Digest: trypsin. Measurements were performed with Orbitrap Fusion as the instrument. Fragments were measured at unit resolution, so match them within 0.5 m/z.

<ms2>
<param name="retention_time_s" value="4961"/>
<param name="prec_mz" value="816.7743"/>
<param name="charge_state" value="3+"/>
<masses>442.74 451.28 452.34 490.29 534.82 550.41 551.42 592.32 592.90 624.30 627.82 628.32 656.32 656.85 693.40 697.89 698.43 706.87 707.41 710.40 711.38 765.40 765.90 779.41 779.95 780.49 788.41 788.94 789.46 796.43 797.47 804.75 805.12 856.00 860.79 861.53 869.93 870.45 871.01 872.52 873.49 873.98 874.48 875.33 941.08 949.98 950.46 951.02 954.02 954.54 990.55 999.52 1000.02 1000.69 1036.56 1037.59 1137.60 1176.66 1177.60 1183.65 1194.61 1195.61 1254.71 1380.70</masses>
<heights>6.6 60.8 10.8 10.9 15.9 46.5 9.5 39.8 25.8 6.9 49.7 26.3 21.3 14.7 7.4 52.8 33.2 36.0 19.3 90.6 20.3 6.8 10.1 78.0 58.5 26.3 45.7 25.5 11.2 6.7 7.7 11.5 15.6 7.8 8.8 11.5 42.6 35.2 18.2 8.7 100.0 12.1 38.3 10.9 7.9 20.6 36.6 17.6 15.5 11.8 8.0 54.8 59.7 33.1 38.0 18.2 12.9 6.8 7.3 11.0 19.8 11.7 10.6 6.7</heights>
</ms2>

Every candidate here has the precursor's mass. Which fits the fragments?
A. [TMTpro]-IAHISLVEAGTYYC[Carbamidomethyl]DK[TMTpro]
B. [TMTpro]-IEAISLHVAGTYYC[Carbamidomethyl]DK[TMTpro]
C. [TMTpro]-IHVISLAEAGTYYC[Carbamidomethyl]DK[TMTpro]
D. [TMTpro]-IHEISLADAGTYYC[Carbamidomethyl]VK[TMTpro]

Candidate D. b and y ions with a match: 5 for A, 8 for B, 6 for C and 21 for D.

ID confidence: 99%
Fragment assignments:
442.74,b5++
451.28,y1
452.34,y1 iso1
534.82,b7++
550.41,y2
551.42,y2 iso1
592.32,b8++
624.30,y8-H2O++
627.82,b9++
656.85,b10++
693.40,y3-NH3
697.89,b11-H2O++
706.87,b11++
710.40,y3
711.38,y3 iso1
779.41,b12-H2O++ or b4-H2O
788.41,b12++
797.47,b4
869.93,b13++
873.49,y4
873.98,y13-H2O++
941.08,b14-H2O++
950.46,b14++
990.55,b15-H2O++
999.52,b15++
1036.56,y5
1037.59,y5 iso1
1137.60,y6
1176.66,y7-H2O
1177.60,y7-NH3
1183.65,b8
1194.61,y7
1195.61,y7 iso1
1254.71,b9
1380.70,y9